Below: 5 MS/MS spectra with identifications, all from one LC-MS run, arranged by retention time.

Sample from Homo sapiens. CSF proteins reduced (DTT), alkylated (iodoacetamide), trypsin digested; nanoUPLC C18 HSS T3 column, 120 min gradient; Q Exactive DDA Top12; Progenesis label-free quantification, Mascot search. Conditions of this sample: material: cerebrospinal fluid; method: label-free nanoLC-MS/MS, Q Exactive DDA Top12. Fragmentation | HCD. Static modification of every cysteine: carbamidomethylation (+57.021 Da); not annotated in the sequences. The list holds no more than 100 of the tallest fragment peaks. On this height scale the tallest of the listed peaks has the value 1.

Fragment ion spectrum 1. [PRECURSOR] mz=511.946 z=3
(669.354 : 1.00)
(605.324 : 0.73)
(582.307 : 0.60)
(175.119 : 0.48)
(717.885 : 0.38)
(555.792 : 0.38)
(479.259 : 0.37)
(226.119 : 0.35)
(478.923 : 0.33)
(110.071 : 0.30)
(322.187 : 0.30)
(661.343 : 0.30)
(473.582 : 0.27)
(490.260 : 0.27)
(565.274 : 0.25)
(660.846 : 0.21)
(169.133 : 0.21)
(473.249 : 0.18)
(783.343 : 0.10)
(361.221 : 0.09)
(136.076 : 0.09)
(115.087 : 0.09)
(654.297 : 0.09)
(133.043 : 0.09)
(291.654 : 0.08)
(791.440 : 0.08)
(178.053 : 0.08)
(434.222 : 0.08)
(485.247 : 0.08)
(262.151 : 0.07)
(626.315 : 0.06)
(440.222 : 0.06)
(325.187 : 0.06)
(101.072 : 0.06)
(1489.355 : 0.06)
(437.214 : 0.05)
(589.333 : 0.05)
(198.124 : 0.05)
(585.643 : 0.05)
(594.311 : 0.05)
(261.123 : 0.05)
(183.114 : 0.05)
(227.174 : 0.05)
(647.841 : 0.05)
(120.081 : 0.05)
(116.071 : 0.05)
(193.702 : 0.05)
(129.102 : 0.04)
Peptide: (+42.01)-GPKVERDQAAKHR (fairly confident)
Share of listed intensity explained: 23%; Bond coverage: 3 of 12
Fragment assignments:
- 101.072: imm Q
- 110.071: imm H
- 175.119: y1
- 325.187: b3
- 555.792: y9²⁺
- 605.324: y10²⁺

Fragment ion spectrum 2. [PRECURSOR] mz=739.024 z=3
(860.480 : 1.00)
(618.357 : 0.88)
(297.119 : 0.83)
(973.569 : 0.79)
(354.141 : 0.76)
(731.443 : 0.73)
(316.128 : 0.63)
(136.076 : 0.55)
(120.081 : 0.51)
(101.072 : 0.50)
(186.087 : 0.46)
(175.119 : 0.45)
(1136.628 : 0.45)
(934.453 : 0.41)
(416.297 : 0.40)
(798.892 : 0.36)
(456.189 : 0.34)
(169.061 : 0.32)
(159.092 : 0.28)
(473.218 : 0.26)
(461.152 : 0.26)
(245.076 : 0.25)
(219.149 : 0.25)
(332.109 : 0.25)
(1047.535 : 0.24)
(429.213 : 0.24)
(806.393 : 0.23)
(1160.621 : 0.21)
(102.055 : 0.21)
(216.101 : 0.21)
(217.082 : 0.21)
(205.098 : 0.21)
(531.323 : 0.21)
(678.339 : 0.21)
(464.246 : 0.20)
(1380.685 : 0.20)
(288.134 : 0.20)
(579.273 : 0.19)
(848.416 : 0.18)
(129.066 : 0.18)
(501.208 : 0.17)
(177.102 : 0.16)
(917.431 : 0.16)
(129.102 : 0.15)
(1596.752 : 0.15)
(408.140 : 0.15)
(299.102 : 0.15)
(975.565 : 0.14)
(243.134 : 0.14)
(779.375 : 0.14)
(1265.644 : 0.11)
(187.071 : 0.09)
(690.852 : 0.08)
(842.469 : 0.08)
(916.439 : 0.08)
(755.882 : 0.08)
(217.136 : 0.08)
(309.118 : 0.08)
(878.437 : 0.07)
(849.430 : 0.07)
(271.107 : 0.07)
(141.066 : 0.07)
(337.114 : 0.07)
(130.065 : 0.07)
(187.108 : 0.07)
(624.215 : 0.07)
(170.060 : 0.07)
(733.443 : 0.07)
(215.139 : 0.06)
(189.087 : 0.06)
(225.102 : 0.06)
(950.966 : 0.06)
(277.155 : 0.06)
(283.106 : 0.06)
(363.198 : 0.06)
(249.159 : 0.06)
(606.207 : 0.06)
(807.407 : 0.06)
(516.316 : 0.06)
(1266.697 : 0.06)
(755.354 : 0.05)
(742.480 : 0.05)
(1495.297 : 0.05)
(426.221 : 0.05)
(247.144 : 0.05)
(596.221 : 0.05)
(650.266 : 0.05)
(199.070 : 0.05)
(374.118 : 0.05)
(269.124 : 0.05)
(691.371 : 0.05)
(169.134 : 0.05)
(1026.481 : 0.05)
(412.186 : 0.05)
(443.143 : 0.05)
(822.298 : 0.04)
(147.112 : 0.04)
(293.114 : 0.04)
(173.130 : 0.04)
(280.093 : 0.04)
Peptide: EGQGFVSEDEYLEISDIKR at M+1 (fairly confident)
Share of listed intensity explained: 64%; Bond coverage: 12 of 18
Fragment assignments:
- 101.072: imm Q
- 102.055: a1
- 120.081: imm F
- 136.076: imm Y
- 169.061: b2-H2O
- 175.119: y1
- 177.102: GF-CO internal
- 186.087: GQ internal
- 187.071: b2
- 187.108: VS internal
- 189.087: SE-CO internal
- 199.070: SE-H2O internal
- 205.098: GF internal
- 215.139: LE-CO internal
- 217.082: SE internal
- 219.149: FV-CO internal
- 243.134: LE internal
- 245.076: ED internal
- 247.144: FV internal
- 249.159: YL-CO internal
- 277.155: YL internal
- 293.114: EY internal
- 297.119: b3-H2O
- 332.109: SED internal
- 354.141: b4-H2O
- 374.118: EDE internal
- 408.140: DEY internal
- 416.297: y3
- 461.152: SEDE internal
- 501.208: b5-H2O
- 531.323: y4
- 618.357: y5
- 690.852: y11²⁺
- 731.443: y6
- 798.892: y13²⁺
- 842.469: y7-H2O
- 848.416: y14²⁺
- 860.480: y7
- 973.569: y8
- 1136.628: y9
- 1380.685: y11
- 1596.752: y13

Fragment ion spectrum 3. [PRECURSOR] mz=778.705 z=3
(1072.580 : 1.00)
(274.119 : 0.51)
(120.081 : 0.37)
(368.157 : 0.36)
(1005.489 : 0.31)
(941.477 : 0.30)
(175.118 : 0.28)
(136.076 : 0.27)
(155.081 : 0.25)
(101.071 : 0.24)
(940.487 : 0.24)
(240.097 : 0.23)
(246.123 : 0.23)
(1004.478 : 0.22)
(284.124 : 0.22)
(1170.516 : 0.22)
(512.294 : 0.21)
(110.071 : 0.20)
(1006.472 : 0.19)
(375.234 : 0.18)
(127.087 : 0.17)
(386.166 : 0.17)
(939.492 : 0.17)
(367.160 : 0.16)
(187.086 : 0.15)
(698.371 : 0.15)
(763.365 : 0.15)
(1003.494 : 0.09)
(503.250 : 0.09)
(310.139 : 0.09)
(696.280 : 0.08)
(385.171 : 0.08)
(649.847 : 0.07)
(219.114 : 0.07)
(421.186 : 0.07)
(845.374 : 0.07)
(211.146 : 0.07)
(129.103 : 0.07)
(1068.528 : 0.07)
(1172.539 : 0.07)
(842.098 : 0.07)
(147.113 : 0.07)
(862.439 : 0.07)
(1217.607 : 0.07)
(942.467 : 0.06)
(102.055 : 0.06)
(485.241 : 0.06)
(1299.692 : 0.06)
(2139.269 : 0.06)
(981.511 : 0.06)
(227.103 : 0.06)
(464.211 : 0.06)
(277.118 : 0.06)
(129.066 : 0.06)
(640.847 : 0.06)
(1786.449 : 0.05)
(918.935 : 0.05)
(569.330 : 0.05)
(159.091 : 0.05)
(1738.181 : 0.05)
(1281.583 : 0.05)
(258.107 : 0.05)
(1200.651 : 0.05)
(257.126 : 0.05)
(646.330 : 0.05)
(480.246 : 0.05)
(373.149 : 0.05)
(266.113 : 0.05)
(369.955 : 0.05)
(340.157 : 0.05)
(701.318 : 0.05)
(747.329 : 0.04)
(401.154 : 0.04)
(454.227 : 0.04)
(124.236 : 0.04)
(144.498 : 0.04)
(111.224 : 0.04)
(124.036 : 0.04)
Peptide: GPETLFAGYNLNDNEWHTVR at M+1 (fairly confident)
Share of listed intensity explained: 29%; Bond coverage: 8 of 19
Fragment assignments:
- 102.055: imm E
- 110.071: imm H
- 120.081: imm F
- 127.087: a2
- 136.076: imm Y
- 155.081: b2
- 159.091: imm W
- 175.118: y1
- 266.113: b3-H2O
- 284.124: b3
- 367.160: b4-H2O
- 375.234: y3
- 385.171: b4
- 480.246: b5-H2O
- 512.294: y4
- 698.371: y5
- 1170.516: y9

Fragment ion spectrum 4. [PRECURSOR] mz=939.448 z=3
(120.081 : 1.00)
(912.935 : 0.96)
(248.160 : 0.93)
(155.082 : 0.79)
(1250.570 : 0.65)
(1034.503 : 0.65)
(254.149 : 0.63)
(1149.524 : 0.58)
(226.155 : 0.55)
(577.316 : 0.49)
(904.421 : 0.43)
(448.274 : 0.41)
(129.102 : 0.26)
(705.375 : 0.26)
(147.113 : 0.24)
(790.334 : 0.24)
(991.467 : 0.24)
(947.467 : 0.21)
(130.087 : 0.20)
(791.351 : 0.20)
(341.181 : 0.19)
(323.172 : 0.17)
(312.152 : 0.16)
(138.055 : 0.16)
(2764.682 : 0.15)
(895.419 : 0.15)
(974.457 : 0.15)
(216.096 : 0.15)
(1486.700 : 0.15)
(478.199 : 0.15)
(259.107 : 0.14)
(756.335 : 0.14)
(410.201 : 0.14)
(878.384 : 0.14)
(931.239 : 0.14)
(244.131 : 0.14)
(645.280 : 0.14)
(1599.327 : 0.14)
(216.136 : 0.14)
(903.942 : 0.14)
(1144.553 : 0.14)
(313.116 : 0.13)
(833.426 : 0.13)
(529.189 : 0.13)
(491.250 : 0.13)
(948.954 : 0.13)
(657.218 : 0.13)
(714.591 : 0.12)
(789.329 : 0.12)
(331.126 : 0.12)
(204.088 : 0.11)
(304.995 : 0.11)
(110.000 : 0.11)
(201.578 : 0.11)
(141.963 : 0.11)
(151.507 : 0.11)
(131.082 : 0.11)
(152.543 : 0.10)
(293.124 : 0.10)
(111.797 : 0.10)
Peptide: LSENTDFLAPGVSSFTDSNQQESITK at M+1 (fairly confident)
Share of listed intensity explained: 67%; Bond coverage: 11 of 25
Fragment assignments:
- 120.081: imm F
- 129.102: y1-H2O
- 130.087: y1-NH3
- 147.113: y1
- 155.082: PG internal
- 216.096: NT internal
- 248.160: y2
- 254.149: PGV internal
- 312.152: b3-H2O
- 341.181: PGVS internal
- 448.274: y4
- 577.316: y5
- 705.375: y6
- 789.329: b7-H2O
- 790.334: b7-NH3
- 833.426: y7
- 903.942: y17-H2O²⁺
- 904.421: y17-NH3²⁺
- 912.935: y17²⁺
- 947.467: y8
- 974.457: b9-NH3
- 991.467: b9
- 1034.503: y9
- 1149.524: y10
- 1250.570: y11

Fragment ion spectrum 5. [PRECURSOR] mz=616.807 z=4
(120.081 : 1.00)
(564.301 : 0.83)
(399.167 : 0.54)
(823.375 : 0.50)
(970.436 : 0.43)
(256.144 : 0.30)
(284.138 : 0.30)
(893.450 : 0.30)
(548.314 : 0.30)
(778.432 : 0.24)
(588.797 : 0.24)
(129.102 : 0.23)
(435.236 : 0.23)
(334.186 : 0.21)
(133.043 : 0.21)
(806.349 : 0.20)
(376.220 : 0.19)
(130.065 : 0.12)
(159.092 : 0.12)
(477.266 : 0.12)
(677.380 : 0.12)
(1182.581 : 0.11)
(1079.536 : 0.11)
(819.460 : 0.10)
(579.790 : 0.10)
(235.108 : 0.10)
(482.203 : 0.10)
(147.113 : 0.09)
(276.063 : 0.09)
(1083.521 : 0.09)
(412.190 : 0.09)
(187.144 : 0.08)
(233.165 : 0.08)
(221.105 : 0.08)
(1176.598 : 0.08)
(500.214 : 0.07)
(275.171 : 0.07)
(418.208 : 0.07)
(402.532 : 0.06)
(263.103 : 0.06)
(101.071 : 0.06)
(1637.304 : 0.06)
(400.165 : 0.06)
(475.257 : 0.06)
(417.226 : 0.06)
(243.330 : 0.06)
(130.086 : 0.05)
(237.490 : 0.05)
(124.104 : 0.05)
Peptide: (+42.01)-M(+15.99)HITLCDFIVPWDTLSTTQK (fairly confident)
Share of listed intensity explained: 64%; Bond coverage: 10 of 19
Fragment assignments:
- 101.071: imm Q
- 120.081: imm F
- 129.102: y1-H2O
- 130.086: y1-NH3
- 133.043: imm C(cam)
- 147.113: y1
- 159.092: imm W
- 235.108: DF-CO internal
- 256.144: PW-CO internal
- 263.103: DF internal
- 275.171: y2
- 276.063: CD internal
- 284.138: PW internal
- 376.220: y3
- 399.167: PWD internal
- 475.257: DFIV internal
- 477.266: y4
- 500.214: PWDT internal
- 564.301: y5
- 579.790: y10-H2O²⁺
- 588.797: y10²⁺
- 677.380: y6
- 778.432: y7
- 893.450: y8
- 1079.536: y9
- 1176.598: y10